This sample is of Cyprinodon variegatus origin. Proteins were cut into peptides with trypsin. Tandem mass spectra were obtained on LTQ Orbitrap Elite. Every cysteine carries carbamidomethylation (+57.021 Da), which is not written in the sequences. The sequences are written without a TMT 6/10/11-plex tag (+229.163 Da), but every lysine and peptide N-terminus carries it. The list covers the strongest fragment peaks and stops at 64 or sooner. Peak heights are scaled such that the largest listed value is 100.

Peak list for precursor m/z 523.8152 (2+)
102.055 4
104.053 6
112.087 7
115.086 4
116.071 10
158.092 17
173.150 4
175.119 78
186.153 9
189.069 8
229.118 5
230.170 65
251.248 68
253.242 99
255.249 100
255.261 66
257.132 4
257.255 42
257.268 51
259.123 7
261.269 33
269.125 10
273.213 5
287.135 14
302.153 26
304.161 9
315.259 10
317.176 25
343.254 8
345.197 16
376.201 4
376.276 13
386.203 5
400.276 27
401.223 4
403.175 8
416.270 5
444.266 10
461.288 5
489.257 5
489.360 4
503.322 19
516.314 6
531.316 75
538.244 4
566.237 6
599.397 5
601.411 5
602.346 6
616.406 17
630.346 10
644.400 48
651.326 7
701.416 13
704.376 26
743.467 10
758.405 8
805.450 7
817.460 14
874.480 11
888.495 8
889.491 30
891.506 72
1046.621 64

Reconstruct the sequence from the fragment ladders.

The uncharged mass of the precursor at m/z 523.8152 (2+) is 1045.616 Da.

The y ions, taken from the C-terminus, build up from water plus a proton (19.018):
y1 175.119: +156.101 = R
y2 304.161: +129.042 = E
y4 516.314: +212.153 = a gap that could be L/I + V
y6 704.376: +188.062 = a gap that could be G + M, or S + T
The whole peptide (MH+) lies 342.25 above the last y ion, matching L/I with the terminal +229.16

Beginning at a proton (1.007), read the b ions from the N-terminus:
b1 343.254: +342.247 = L/I with the terminal +229.16
b2 400.276: +57.022 = G
b3 531.316: +131.040 = M
b4 644.400: +113.084 = L/I
b5 743.467: +99.067 = V
From the last b ion to the whole peptide (MH+, less water): 285.15 = a gap that could be E + R, or V + W

The assignment is LGMLVER, and calculation gives its mass as 1045.616 Da. The steps do not tell L from I, so the letters chosen there are not shown by the ladders.

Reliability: 99%
Peak annotations:
102.055	Imm-E
104.053	Imm-M
112.087	Imm-R-NH3
158.092	y1-NH3
175.119	y1
230.170	tag ion
287.135	y2-NH3
302.153	int GML
304.161	y2
315.259	a1
343.254	b1
386.203	y3-NH3
400.276	b2
401.223	int GMLV
503.322	a3
516.314	y4
531.316	b3
616.406	a4
644.400	b4
704.376	y6
743.467	b5
1046.621	prec